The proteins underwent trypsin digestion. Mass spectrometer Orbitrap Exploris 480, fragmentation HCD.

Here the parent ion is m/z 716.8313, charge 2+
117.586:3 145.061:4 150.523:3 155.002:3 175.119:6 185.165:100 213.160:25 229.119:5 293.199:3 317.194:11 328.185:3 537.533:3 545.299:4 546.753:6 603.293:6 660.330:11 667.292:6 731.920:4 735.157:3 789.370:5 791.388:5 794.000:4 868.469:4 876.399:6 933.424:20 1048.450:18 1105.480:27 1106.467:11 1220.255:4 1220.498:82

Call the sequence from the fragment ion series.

From precursor m/z 716.8313 and charge 2+, the neutral mass comes to 1431.648 Da.

Reading the y ions from the C-terminus, with water plus a proton (19.018) as the start:
y1 175.119: +156.101 = R
y3 317.194: +142.075 = a mass that would fit A + A
y5 545.299: +228.105 = a gap, perhaps D + L/I, or E + V, or M + P, or N + N
y6 660.330: +115.031 = D
y7 789.370: +129.040 = E
y8 876.399: +87.029 = S
y9 933.424: +57.025 = G
y10 1048.450: +115.026 = a mass that would fit D
y11 1105.480: +57.030 = G
y12 1220.498: +115.018 = D
Beyond the last y ion, up to the whole peptide (MH+): 212.16 = a gap, perhaps L/I + V

b series, read from the N-terminus, starting from a proton (1.007):
b2 213.160: +212.153 = a gap, perhaps L/I + V
b3 328.185: +115.025 = D

These singly charged ions give only part of the sequence: <gap 212.153>DG<gap 115.026>GSED<gap 228.105><gap 142.075>R.

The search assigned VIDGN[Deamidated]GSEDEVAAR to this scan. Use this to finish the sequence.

The gap of 212.153 is VI, calculated 212.152.
The gap of 115.026 is N[Deamidated], calculated 115.027.
The gap of 228.105 is EV, calculated 228.111.
The gap of 142.075 is AA, calculated 142.074.
Calculated mass 1431.648 Da; observed 1431.648 Da.

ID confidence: 99%
Assigned peaks: 185.165: a2, 1220.498: y12, 1105.480: y11, 213.160: b2, 933.424: y9, 1048.450: y10, 317.194: y3, 660.330: y6, 667.292: y13^2+, 175.119: y1, 876.399: y8, 789.370: y7, 229.119: internal-ID, 545.299: y5, 145.061: internal-GS, 328.185: b3